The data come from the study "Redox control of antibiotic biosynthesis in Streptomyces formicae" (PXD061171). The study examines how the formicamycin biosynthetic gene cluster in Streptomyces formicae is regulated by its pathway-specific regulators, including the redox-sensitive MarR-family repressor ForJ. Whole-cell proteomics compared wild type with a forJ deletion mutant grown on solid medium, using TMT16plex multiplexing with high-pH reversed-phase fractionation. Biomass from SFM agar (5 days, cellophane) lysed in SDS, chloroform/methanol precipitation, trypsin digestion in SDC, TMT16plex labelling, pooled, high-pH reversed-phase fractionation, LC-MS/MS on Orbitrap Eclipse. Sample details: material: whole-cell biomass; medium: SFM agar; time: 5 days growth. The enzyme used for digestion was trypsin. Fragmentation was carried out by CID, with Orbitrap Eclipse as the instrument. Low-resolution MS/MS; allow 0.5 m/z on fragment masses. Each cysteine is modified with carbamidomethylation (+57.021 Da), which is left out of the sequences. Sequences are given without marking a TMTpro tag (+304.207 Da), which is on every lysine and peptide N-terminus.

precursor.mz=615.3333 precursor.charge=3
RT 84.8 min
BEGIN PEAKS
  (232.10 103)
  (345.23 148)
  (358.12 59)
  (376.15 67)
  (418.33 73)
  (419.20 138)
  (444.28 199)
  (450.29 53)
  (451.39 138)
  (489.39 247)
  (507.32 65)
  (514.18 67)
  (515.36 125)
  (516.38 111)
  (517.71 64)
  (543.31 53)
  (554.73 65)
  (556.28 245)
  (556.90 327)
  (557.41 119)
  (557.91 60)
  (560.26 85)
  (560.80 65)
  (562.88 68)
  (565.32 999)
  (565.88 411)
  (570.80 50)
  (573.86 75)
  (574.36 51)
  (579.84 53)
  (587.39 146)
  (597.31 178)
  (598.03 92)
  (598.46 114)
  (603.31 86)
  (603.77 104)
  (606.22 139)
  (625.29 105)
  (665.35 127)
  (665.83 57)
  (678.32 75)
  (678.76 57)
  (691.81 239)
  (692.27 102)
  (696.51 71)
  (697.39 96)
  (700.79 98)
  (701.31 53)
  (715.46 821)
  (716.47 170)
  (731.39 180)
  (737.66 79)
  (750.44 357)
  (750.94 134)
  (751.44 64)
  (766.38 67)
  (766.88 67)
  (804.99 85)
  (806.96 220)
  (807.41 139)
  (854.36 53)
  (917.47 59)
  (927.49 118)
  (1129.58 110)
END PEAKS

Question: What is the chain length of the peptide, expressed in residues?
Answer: Peptide length = 14 residues.

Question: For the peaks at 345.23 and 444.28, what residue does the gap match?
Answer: The residue mass of valine (V) is 99.07, which matches the gap of 99.05.

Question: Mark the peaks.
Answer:
565.32	y10^2+
715.46	b4
750.44	b11^2+
489.39	b2
556.28	y10-18^2+
691.81	b10-18^2+
806.96	b12^2+
444.28	y4
731.39	y7
716.47	b4 isotope
345.23	y3
665.35	b9^2+
515.36	y5
927.49	b6
1129.58	y10
232.10	y2
700.79	b10^2+
697.39	b4-18
678.32	y12^2+
376.15	b1
917.47	y8
450.29	y8-18^2+

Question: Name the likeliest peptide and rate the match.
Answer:
1. ALPEPDWDTAVLGR (confidence 0.99)